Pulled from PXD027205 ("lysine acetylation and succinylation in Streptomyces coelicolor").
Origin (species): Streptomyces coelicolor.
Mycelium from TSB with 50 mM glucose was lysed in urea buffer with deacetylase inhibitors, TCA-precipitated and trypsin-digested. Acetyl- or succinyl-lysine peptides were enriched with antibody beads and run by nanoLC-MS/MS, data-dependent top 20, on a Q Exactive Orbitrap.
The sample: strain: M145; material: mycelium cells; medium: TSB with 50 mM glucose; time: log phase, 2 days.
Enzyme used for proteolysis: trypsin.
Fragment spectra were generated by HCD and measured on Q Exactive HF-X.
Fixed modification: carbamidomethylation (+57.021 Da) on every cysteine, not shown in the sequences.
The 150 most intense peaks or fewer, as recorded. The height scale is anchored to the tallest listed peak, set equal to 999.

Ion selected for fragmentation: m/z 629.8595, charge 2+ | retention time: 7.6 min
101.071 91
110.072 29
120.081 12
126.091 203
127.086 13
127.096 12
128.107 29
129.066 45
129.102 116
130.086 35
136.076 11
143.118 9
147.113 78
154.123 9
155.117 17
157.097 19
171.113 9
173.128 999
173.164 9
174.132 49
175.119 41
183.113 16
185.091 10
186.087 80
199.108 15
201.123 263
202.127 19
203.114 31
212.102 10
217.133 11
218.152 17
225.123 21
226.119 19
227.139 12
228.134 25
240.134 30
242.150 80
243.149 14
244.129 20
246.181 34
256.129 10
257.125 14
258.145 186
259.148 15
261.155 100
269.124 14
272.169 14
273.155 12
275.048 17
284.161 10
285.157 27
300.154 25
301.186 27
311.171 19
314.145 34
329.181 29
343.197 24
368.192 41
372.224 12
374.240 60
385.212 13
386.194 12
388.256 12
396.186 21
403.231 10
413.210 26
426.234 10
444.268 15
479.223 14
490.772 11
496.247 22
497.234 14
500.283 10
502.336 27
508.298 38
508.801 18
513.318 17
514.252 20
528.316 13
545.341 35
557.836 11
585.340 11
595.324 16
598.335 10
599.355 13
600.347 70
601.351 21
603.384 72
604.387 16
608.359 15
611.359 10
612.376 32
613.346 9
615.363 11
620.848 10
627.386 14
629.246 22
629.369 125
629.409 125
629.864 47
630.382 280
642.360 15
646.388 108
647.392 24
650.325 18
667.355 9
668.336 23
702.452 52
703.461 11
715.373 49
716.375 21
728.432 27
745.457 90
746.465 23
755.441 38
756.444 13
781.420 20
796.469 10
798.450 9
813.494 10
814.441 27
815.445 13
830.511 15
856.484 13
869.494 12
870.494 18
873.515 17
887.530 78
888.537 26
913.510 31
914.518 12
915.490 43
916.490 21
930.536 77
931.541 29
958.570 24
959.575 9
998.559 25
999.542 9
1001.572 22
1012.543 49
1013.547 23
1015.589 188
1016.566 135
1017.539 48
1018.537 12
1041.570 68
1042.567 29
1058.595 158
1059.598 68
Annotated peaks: a2 173.128; b2 201.123; b3 258.145; y10 1058.595; y1-H2O 129.102; y5 646.388; y2 261.155; immonium Q 101.071; y6 745.457; int(GQ) 186.087; y1 147.113; y8 930.536; y10 isotope 1059.598; y10-NH3 1041.570; y3 374.240; a2 isotope 174.132; int(GA) 129.066; b5-H2O 368.192; y1-NH3 130.086; y4 545.341; int(GAGQ) 314.145; y8-NH3 913.510; b3-H2O 240.134; y10-NH3 isotope 1042.567; b4 329.181; y8 isotope 931.541; y6-NH3 728.432; int(GQV) 285.157; a4 301.186; b10 998.559; int(QV) 228.134; y5 isotope 647.392; y6 isotope 746.465; b6-H2O 496.247; y9 1001.572; y2-NH3 244.129; int(VG) 157.097; b2 isotope 202.127; b4-H2O 311.171; y7 873.515; b2-H2O 183.113; b7-H2O 595.324; b3 isotope 259.148; b6-NH3 497.234; int(AGQ) 257.125; y7-NH3 856.484; y4-NH3 528.316; y8-NH3 isotope 914.518; int(TK[Carbamyl]) 273.155; int(VTK[Carbamyl]) 372.224; int(QVTK[Carbamyl]) 500.283; precursor-H2O^2+ 620.848
Peptide matches:
1. TVGAGQVTK[Carbamyl]INK - good
Elemental formula: C53H95N17O18
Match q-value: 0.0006
Residues whose order the peaks leave open: T1-V2